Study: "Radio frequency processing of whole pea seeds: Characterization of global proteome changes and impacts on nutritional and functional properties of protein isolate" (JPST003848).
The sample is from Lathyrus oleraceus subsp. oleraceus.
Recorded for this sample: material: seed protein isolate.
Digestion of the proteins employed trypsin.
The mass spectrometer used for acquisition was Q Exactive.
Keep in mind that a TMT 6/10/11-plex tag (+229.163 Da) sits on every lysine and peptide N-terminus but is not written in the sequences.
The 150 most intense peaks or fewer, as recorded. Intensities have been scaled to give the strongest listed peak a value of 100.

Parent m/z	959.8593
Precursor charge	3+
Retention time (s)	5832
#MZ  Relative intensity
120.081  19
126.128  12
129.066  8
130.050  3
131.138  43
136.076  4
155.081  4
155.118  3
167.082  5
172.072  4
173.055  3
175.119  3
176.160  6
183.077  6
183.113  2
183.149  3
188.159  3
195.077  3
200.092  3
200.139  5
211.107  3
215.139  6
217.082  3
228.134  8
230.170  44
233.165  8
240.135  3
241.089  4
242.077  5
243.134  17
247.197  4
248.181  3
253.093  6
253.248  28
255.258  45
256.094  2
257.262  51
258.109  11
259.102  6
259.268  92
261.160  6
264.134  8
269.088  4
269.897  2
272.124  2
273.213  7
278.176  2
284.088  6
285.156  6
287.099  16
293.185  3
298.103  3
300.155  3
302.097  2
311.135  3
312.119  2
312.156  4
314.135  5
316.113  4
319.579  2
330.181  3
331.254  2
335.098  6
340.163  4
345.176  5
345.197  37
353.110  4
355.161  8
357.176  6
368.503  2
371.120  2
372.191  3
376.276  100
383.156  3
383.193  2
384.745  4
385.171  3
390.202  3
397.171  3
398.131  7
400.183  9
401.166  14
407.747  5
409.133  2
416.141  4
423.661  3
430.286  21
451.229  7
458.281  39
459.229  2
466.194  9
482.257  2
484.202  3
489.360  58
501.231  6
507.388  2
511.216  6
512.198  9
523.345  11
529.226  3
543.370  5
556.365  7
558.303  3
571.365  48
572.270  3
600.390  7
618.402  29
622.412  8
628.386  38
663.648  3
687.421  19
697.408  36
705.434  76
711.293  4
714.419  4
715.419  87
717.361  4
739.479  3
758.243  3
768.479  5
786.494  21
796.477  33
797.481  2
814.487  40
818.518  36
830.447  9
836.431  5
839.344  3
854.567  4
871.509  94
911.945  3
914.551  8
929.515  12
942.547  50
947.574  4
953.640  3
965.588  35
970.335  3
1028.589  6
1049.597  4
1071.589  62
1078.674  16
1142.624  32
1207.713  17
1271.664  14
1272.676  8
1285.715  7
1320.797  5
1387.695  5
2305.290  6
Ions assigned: y1 = 376.276 | b7 = 871.509 | b5 = 715.419 | y4 = 705.434 | b9 = 1071.589 | y2 = 489.360 | b8 = 942.547 | b3 = 571.365 | intact tag = 230.170 | tag reporter = 131.138 | b6 = 814.487 | b2 = 458.281 | b4 = 628.386 | b1 = 345.197 | y5 = 818.518 | b5-18 = 697.408 | y6 = 965.588 | b6-18 = 796.477 | b10 = 1142.624 | y3 = 618.402 | a6 = 786.494 | a2 = 430.286 | y4-18 = 687.421 | immonium F = 120.081 | internal IE = 243.134 | y8 = 1207.713 | internal DGN = 287.099 | y7 = 1078.674 | b11 = 1271.664 | internal AEAE = 401.166 | tag reporter = 126.128 | internal GAE = 258.109 | internal DGNI = 400.183 | b11 isotope = 1272.676 | internal NI = 228.134 | a8 = 914.551 | internal LF-28 = 233.165 | internal GA = 129.066 | y3-18 = 600.390 | internal LF = 261.160 | internal GNI = 285.156 | internal EDG-18 = 284.088 | internal IE-28 = 215.139 | internal NIE = 357.176 | a3 = 543.370 | internal NI-28 = 200.139 | y9 = 1320.797 | internal EDGN = 416.141 | internal AED = 316.113 | y6-18 = 947.574 | internal GN = 172.072 | internal AED-18 = 298.103 | internal ELF-18 = 372.191 | internal DG = 173.055 | internal ELF = 390.202 | internal SE = 217.082 | b6-18 isotope = 797.481 | internal EDG = 302.097 | internal AEA = 272.124
Peptide call: DILGSVGAEAEDGNIELFLSEIK [very strong, 99%]
Mods: only the fixed ones
Chemical formula: C122[13C]8H211N27[15N]2O43
Backbone bonds with an ion: 20 of 22
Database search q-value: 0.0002
Protein: Uncharacterized protein (KIW84_062186, A0A9D5A5H5)
Species: Pisum sativum